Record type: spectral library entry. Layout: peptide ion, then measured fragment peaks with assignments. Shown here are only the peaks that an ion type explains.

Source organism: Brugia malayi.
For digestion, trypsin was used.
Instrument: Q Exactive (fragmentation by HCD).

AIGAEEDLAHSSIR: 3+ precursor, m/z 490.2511
(101.071, 24%)[internal-GA-CO]  (102.055, 25%)[imm E]  (110.071, 62%)[imm H]  (129.066, 20%)[internal-GA]  (143.118, 23%)[internal-IG-CO]
(157.133, 100%)[a2]  (158.092, 8%)[y1-NH3]  (171.112, 15%)[internal-IG]  (173.092, 8%)[internal-AE-CO]  (173.128, 9%)[internal-SI-CO]
(175.119, 34%)[y1]  (183.112, 11%)[internal-SI-H2O]  (185.128, 17%)[b2]  (201.087, 7%)[internal-AE]  (201.123, 10%)[internal-SI]
(209.103, 13%)[internal-AH]  (225.097, 9%)[internal-HS]  (242.149, 6%)[b3]  (300.166, 7%)[y5++]  (462.266, 32%)[y4]
(599.324, 32%)[y5]  (642.811, 51%)[y12++]  (670.362, 24%)[y6]  (783.445, 13%)[y7]  (898.473, 15%)[y8]
ID confidence: firm

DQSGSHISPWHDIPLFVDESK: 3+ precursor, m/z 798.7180
(110.071, 100%)[imm H]  (120.081, 30%)[imm F]  (129.102, 26%)[y1-H2O]  (130.086, 13%)[y1-NH3]  (147.112, 11%)[y1]
(159.091, 20%)[imm W]  (183.149, 24%)[internal-IP-CO]  (211.143, 25%)[internal-IP]  (227.066, 8%)[b2-NH3]  (234.144, 19%)[y2]
(244.092, 17%)[b2]  (253.092, 28%)[internal-HD]  (345.176, 11%)[y3-H2O]  (358.211, 13%)[internal-PLF]  (478.212, 10%)[y4]
(536.225, 9%)[internal-PWHD]  (612.235, 12%)[b6]  (674.287, 25%)[b12++]  (724.349, 7%)[y6]  (725.319, 7%)[b7]
(730.829, 18%)[b13++]  (793.044, 9%)[precursor-NH3+++]  (812.351, 10%)[b8]  (934.485, 39%)[y8]  (1047.569, 6%)[y9]
(1095.484, 6%)[b10]
ID confidence: firm

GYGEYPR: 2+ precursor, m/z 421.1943
(102.055, 1%)[imm E]  (112.086, 2%)[imm R-NH3]  (136.075, 100%)[imm Y]  (158.092, 5%)[y1-NH3]  (159.076, 3%)[internal-GE-CO]
(175.118, 12%)[y1]  (187.070, 3%)[internal-GE]  (193.096, 52%)[a2]  (221.091, 7%)[b2]  (255.144, 15%)[y2-NH3]
(272.170, 8%)[y2]  (278.112, 2%)[b3]  (350.133, 1%)[internal-YGE]  (412.188, 4%)[precursor-H2O++]  (418.206, 3%)[y3-NH3]
(435.232, 13%)[y3]  (564.273, 3%)[y4]  (621.295, 42%)[y5]
ID confidence: firm